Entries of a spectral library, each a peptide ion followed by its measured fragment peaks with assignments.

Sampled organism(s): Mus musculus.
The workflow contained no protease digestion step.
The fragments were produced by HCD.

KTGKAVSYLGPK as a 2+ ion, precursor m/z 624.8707
110.0719 6
116.0711 4
120.0813 3
127.0870 3 internal GP-CO
129.1027 100 y1-H2O
130.0502 5
136.0621 6
136.0760 4 Imm-Y
141.1025 3
145.0611 16
147.1131 5 y1
151.0869 4
153.0549 10
155.0818 4 internal GP
155.1182 4
156.0771 6
162.0222 6
175.1121 4
177.0332 7
179.0488 29
184.1700 4
185.1288 4
186.1241 11 internal GK
193.1227 4
212.1398 6 b2-H2O
213.1237 6 b2-NH3
226.1190 3
226.1554 7 y2-H2O
230.1503 11 b2
233.0595 7
244.1660 21 y2
245.1180 3
258.1088 3
263.1282 8
269.1612 5 b3-H2O
274.1037 3
281.1389 3
283.1769 3 y3-H2O
287.1718 8 b3
301.1875 28 y3
306.0760 3
308.0915 39
358.2086 4 internal TGKA
414.2719 8 y4
415.2666 11 b4
468.2937 5 b5-H2O
481.7879 5 y9++
510.2989 7 y10++
551.8174 7 b11++
560.8226 27 y11++
577.3356 4 y5
585.3727 3 b6
588.7980 3
607.2670 3
615.8650 30 precursor-H2O++
664.3676 18 y6
763.4359 19 y7
834.4731 35 y8
948.5530 7 b9
962.5684 5 y9
1005.5745 7 b10
1019.5900 29 y10
1102.6273 3 b11
1120.6382 21 y11
Match confidence: near certain

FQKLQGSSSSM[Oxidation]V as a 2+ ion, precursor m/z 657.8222
110.0719 7
112.0511 9
116.0712 11
120.0813 100 Imm-F
129.1026 52
130.0502 10
133.0611 9
136.0621 16
136.0760 8
145.0611 22
147.0767 8
153.0661 10
154.0501 8
156.0771 8
162.0222 10
165.1026 49
169.1339 10
173.0925 12
179.0488 34
184.0737 9
184.1700 7
197.1288 15
201.1237 44 y2-CH4SO
213.0873 11
213.1236 7
219.1166 14
229.0936 13
229.1187 16
230.1139 45
233.0594 11
235.0751 35
240.1346 12
242.1503 10
244.0931 7
259.1082 25 b2-NH3
265.1221 70 y2
270.1452 14
276.1347 78 b2
288.1558 10 y3-CH4SO
306.1122 12
308.0915 40
316.1872 24
334.1437 7 y3-H2O
352.1542 28 y3
370.2455 11 internal QKL
404.2300 12 b3
439.1863 7 y4
488.2597 10
499.3036 17 b4-H2O
502.2340 7
507.7548 14
514.2991 7
516.7601 10 b10-H2O++
517.3143 38 b4
526.2181 7 y5
606.2737 8 y7-CH4SO
625.8237 16 precursor-CH4SO++
645.3730 25 b5
670.2721 14 y7
789.4263 9 b7
876.4584 7 b8
975.5121 11 y10-CH4SO
1032.5125 7 b10-H2O
1039.5101 17 y10
Match confidence: near certain

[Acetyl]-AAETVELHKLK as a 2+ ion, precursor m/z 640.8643
110.0719 25 Imm-H
116.0712 26
119.0497 21
120.0813 27
129.1027 83 y1-H2O
130.0503 16
130.0867 25 y1-NH3
136.0760 15
145.0611 22
147.1131 43 y1
162.0223 17
171.1132 22
173.0925 33
173.1289 13
177.0332 24
179.0489 62
180.1135 22
181.0975 45
183.1497 13
184.0738 62
184.1700 16
185.0925 96 b2
193.1228 13
199.1082 19
201.0874 61
201.1238 16
208.1085 92
209.0925 16
211.1445 14
213.0874 13
233.0596 17
260.1974 35 y2
266.1617 23
280.1662 15
284.1246 21 internal AET-H2O
298.1768 16
302.1351 14 internal AET
308.0916 66
314.1350 43 b3
327.1303 16
388.2928 24 y3
389.1826 21
397.1726 42 b4-H2O
415.1832 27 b4
484.3014 24 y8++
488.2513 32
496.2411 26 b5-H2O
506.2620 12
525.3521 27 y4
539.8177 12 y9-H2O++
548.8229 16 y9++
584.3416 28 y10++
613.4044 21
630.8522 26
631.3539 30
631.8589 32 precursor-H2O++
638.4362 22 y5
657.3578 100
756.4263 33
767.4788 49 y6
866.5475 37 y7
967.5955 49 y8
1053.5962 31
1096.6382 15 y9
Match confidence: near certain

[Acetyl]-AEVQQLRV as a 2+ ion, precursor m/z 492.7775
102.0556 17 Imm-E
114.0554 31 b1
118.0867 3 y1
120.0812 100
129.1025 2
130.0502 10
132.1021 4
145.0609 6
162.0221 14
164.0179 2
165.1276 3
167.1068 4
169.0973 3
177.0331 11
179.0487 22
181.0445 5
183.1130 13
184.0736 11
187.1079 8
201.1236 11
211.1079 7
215.1029 28 a2
228.1345 8
229.1185 7
231.0437 2
233.0593 6
233.1651 4
234.1778 8
235.1079 12
240.0981 4
242.1212 3
243.0978 50 b2
253.1661 3
257.1246 5
257.1610 3 y2-NH3
263.1029 13
274.1876 23 y2
279.1706 72
288.2032 3
308.0913 6
313.1928 9
314.1712 7 a3
316.1658 5
327.1541 5
327.1740 4
339.1666 5
342.1662 9 b3
345.1482 13
345.1844 5
362.1712 9
387.2717 13 y3
398.2515 3 internal QLR
416.2619 3
417.1696 3
429.2500 4
515.3306 26 y4
526.3101 4 internal QQLR
544.3206 5
625.3785 5
626.3618 8 y5-NH3
643.3893 46 y5
742.4576 17 y6
853.4895 3 y7-H2O
871.5002 3 y7
Match confidence: near certain